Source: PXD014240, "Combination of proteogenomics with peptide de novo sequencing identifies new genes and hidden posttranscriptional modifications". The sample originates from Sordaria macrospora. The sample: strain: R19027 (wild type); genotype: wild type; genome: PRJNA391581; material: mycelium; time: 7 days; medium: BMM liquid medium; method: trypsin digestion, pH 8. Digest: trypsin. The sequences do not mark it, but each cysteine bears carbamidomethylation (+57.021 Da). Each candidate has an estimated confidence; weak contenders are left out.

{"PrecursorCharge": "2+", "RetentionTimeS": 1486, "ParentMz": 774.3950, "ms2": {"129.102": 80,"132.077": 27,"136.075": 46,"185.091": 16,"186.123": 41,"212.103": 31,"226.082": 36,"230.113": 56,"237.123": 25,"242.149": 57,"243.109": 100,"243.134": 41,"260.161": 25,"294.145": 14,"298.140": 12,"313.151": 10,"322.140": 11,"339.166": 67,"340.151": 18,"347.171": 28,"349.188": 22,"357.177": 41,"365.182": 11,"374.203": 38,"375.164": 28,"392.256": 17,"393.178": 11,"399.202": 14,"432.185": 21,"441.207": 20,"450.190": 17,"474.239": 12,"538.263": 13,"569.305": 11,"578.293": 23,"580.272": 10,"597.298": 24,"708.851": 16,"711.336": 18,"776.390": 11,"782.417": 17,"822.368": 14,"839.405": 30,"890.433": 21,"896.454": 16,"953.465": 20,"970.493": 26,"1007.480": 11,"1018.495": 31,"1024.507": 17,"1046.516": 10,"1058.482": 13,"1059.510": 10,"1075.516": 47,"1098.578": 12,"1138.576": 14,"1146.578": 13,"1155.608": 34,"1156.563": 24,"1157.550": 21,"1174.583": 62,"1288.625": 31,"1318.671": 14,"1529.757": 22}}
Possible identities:
1) GATYGKPTNQGVNQL (99%)
Formula: C66H106N20O23
Share of listed intensity explained: 65%
Backbone bonds with an ion: 11 of 14
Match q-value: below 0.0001
From protein: Ribosomal protein L15 (SMACR_02458, A0A8S8ZS62)
Protein positions: 78-92
Species: Sordaria macrospora
Precursor neutral mass: 1546.775 Da
Termini: one end was not made by the enzyme
Fragment annotation: 260.161 y2 | 374.203 y3 | 970.493 y9 | 1098.578 y10 | 1155.608 y11 | 1318.671 y12 | 230.113 b3 | 393.178 b4 | 578.293 b6 | 776.390 b8 | 890.433 b9 | 1018.495 b10 | 1075.516 b11 | 538.263 b11^2+ | 1174.583 b12 | 1288.625 b13 | 708.851 b14^2+ | 242.149 y2-H2O | 243.134 y2-NH3 | 357.177 y3-NH3 | 953.465 y9-NH3 | 1138.576 y11-NH3 | 569.305 y11-H2O^2+ | 212.103 b3-H2O | 375.164 b4-H2O | 432.185 b5-H2O | 1058.482 b11-NH3 | 1156.563 b12-H2O | 1157.550 b12-NH3 | 365.182 a4 | 186.123 int(GK) | 243.109 int(NQ) | 313.151 int(PTN) | 322.140 int(TYG) | 349.188 int(YGK) | 441.207 int(PTNQ) | 597.298 int(PTNQGV) | 136.075 imm(Y)